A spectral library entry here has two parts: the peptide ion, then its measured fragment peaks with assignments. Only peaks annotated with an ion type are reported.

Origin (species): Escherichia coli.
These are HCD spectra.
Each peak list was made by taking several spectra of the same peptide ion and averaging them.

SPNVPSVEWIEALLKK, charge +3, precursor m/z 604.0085
129.1024	999	y1-H2O
130.0863	150	y1-NH3
147.1128	252	y1
157.0972	519	a2
157.1335	139	int. AL-CO
159.0917	995	imm. W
167.0815	132	b2-H2O
185.0921	527	b2
185.1283	105	int. AL
201.0871	88	int. EA
201.1232	113	int. VE-CO
212.1029	262	int. PN
229.1183	99	int. VE
242.1862	174	int. LK
275.2077	299	y2
299.1352	354	b3
370.2088	351	a4
398.2035	488	b4
413.2031	290	int. PSVE
501.3766	120	y4
572.4127	328	y5
582.2863	125	b6
599.2813	145	int. PSVEW
681.3597	105	b7
683.4482	111	y6-H2O
701.4562	875	y6
706.9109	896	y12^2
792.3920	106	b8-H2O
810.3977	349	b8
814.5364	605	y7
996.4828	127	b9
1000.6199	440	y8
1129.6609	274	y9
1228.7358	98	y10
1315.7625	124	y11
1412.8167	132	y12
Posterior probability: 98%

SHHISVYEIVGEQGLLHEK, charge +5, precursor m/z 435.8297
157.0972	112	int. VG
159.0764	620	int. GE-CO
171.1127	83	int. GL
186.0871	85	int. QG
187.0713	568	int. GE
201.1233	149	int. IS
225.0982	172	b2
239.1137	82	int. HE-CO
249.0981	95	int. HE-H2O
258.1447	386	y2-H2O
267.1086	397	int. HE
276.1552	337	y2
293.1130	372	int. YE
322.1690	84	b6-H2O^2
331.1743	98	b6^2
344.1463	240	b3-H2O
362.1567	488	b3
372.1512	82	int. GEQG
380.1925	155	int. LHE
395.2033	82	y3-H2O
403.7294	265	y7-H2O^2
404.2221	440	y7-NH3^2
412.7050	312	b7^2
413.2131	952	y3
421.2555	143	int. GLLH
447.2458	82	a4
468.2515	114	y8-H2O^2
475.2410	455	b4
477.2263	598	b8^2
505.7668	364	y9^2
526.2984	556	y4
544.2621	281	b5-H2O
555.3010	105	y10^2
562.2729	335	b5
633.3447	110	a6
639.3826	148	y5
643.3306	837	b6-H2O
661.3400	709	b6
696.4036	999	y6
807.4366	507	y14^2
824.4669	149	y7
953.4466	967	b8
1010.5251	177	y9
Posterior probability: 99%

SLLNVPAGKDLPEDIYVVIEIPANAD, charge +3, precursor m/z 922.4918
197.1292	145	int. VP
201.1237	225	b2
226.1187	81	int. PAG
228.1345	133	int. LN
244.1296	157	int. KD
283.1401	412	int. PAN
314.2079	93	b3
319.1258	101	y3
342.1306	170	int. PED
342.2047	108	int. VIE
354.1768	285	int. PANA
396.2245	83	int. IPAN
428.2523	168	b4
470.1884	384	y5-NH3
487.2151	999	y5
499.3213	84	a5
510.2951	204	b5-NH3
527.3206	399	b5
600.2964	139	y6
725.3855	234	b14^2
781.9253	192	b15^2
863.4592	227	b16^2
904.4824	93	b17-NH3^2
912.9830	183	b17^2
998.5061	100	y18-H2O^2
1108.6426	230	b11
1111.0715	82	y21-H2O^2
1111.5735	164	y21-NH3^2
1226.6221	101	y23^2
1299.6765	148	y12-NH3
1449.7711	128	b14
Posterior probability: 99%

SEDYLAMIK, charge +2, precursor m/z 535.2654
129.1026	350	y1-H2O
130.0867	231	y1-NH3
136.0760	402	imm. Y
147.1131	411	y1
189.0873	999	a2
199.0721	50	b2-H2O
217.0821	438	b2
260.1971	216	y2
314.0992	51	b3-H2O
332.1092	215	b3
348.1932	106	int. YLA
391.2382	182	y3
392.1829	239	int. DYL
462.2751	270	y4
463.2187	329	int. DYLA
575.3594	178	y5
738.4235	147	y6
853.4501	371	y7
Posterior probability: 99%

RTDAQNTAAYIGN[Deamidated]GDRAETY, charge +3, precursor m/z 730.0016
182.0811	113	y1
198.0873	48	int. NT-H2O
216.0979	34	int. NT
269.1243	45	int. NTA-H2O
283.1288	97	y2
287.1353	29	int. NTA
373.1834	43	b3
385.1831	188	b7-H2O^2
394.1887	130	b7^2
420.7013	201	b8-H2O^2
429.7071	100	b8^2
444.2208	30	b4
456.7150	37	b9-NH3^2
465.2267	86	b9^2
572.2804	67	b5
639.3108	78	y5
686.3205	61	b6
769.3590	51	b7-H2O
787.3688	66	b7
811.3537	226	y7
830.4116	36	a8
858.4071	143	b8
901.4489	96	a9
926.3830	190	y8
929.4430	667	b9
953.4354	155	b18^2
965.3986	70	y9-H2O
983.4059	999	y9
1003.9644	46	b19^2
1064.5114	115	a10
1078.4836	27	y10-H2O
1092.5067	448	b10
1096.4895	227	y10
1259.5555	98	y11
1330.5938	60	y12
Posterior probability: 99%